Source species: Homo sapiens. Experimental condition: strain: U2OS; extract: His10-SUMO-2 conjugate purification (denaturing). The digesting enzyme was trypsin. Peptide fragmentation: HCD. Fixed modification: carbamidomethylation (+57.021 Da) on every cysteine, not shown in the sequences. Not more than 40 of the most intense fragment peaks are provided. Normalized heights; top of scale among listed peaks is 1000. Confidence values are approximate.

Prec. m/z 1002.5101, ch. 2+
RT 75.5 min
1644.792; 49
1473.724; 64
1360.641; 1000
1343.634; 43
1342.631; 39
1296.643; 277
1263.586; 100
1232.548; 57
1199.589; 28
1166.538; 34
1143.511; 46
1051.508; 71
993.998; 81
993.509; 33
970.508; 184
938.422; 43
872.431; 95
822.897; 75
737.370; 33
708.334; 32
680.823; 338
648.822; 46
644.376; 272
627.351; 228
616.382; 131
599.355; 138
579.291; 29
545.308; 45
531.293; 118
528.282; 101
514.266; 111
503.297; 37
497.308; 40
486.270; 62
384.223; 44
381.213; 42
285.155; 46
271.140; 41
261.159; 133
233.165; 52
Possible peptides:
  LFVGNLPPDITEEEM[Oxidation]RK, probability 99%
Mods: oxidation on M15; Elemental formula: C88H142N22O29S; Monoisotopic mass: 2003.0034 Da; Precursor error: +1.1 ppm; Explained intensity: 88%; Bonds covered: 10 of 16; Source protein: Non-POU domain-containing octamer-binding protein (NONO, Q15233); Position in protein: 76-92; Measured neutral mass: 2003.006 Da
Peak labels:
- 233.165: a2
- 261.159: b2
- 271.140: int VGN
- 285.155: int GNL
- 384.223: int VGNL
- 503.297: a5
- 514.266: b5-NH3
- 531.293: b5
- 579.291: y4
- 616.382: a6
- 627.351: b6-NH3
- 644.376: b6
- 648.822: y11-CH4SO++
- 680.823: y11++
- 708.334: y5
- 737.370: y12++
- 822.897: y14++
- 872.431: y15++
- 938.422: y7
- 970.508: prec-CH4SO++
- 993.509: prec-H2O++
- 993.998: prec-NH3++
- 1051.508: y8
- 1166.538: y9
- 1199.589: y10-CH4SO
- 1263.586: y10
- 1296.643: y11-CH4SO
- 1342.631: y11-H2O
- 1343.634: y11-H2O 13C
- 1360.641: y11
- 1473.724: y12
- 1644.792: y14